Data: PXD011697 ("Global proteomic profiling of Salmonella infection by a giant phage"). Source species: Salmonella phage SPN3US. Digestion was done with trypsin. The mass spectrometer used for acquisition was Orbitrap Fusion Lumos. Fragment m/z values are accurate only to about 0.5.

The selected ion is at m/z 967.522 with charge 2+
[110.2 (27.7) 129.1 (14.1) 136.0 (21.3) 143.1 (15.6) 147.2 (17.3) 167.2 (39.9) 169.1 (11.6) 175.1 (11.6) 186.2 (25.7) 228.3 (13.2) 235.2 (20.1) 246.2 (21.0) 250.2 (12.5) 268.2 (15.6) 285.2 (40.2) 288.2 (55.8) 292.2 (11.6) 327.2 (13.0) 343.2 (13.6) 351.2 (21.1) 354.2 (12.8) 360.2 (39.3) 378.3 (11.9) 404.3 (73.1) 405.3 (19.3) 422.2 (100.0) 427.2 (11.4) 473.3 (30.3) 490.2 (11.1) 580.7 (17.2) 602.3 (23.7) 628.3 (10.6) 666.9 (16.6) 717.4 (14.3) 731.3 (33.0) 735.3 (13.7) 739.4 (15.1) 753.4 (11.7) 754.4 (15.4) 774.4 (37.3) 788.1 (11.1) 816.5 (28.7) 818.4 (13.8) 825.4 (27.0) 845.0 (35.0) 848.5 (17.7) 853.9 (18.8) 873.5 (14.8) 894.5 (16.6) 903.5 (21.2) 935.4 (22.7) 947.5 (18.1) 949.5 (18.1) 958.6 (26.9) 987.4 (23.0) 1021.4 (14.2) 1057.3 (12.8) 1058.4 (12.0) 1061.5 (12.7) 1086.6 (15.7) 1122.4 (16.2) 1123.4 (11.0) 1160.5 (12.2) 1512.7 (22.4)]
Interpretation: VK[Carbamidomethyl]HPSEIVNVGDEINVK
How sure: 70%
Ion assignments: b3 422.2; b3-H2O 404.3; b2 285.2; y3 360.2; y7 774.4; b15 2+ 845.0; b13 2+ 731.3; y4 473.3; imm(H) 110.2; y15 2+ 825.4; precursor-H2O 2+ 958.6; y5 602.3; y9 987.4; y14 1512.7; y2 246.2; b8 947.5; b7 848.5; y1 147.2; b16 2+ 894.5; b12 2+ 666.9; y10 1086.6; b2-NH3 268.2; y8 873.5; y6 or b6-H2O 717.4; y1-H2O 129.1; b6 735.3; y3-NH3 343.2; b9 1061.5; b10 1160.5; b14 2+ 788.1